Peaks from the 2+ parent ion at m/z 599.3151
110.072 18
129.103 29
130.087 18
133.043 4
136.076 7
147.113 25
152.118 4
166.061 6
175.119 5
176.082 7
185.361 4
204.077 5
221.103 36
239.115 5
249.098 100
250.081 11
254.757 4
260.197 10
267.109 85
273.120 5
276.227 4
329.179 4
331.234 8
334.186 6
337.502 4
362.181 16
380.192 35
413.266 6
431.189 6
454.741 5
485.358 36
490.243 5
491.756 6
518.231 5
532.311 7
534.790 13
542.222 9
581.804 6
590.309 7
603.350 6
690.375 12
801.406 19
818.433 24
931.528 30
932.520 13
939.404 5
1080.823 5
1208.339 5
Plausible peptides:
  EHIQSASNALK (0.99)
Chemical formula: C50H84N16O18
Monoisotopic mass: 1196.6149 Da
Mass error: +0.6 ppm
Share of listed intensity explained: 69%
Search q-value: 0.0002
Taxon: Salmo salar
Observed mass: 1196.616 Da
Residues the ladder does not order: S7-N8
Labelled peaks:
110.072: imm(H)
129.103: y1-H2O
130.087: y1-NH3
147.113: y1
239.115: a2
249.098: b2-H2O
260.197: y2
267.109: b2
273.120: int ASN
329.179: int IQS
331.234: y3
362.181: b3-H2O
380.192: b3
490.243: b4-H2O
532.311: y5
534.790: y10^2+
590.309: parent-H2O^2+
603.350: y6
690.375: y7
801.406: y8-NH3
818.433: y8
931.528: y9

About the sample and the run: The sample was sourced from Salmo salar. Conditions of this sample: material: blood serum. Cleaved with trypsin. The spectra come from Q Exactive, and fragmentation was by HCD.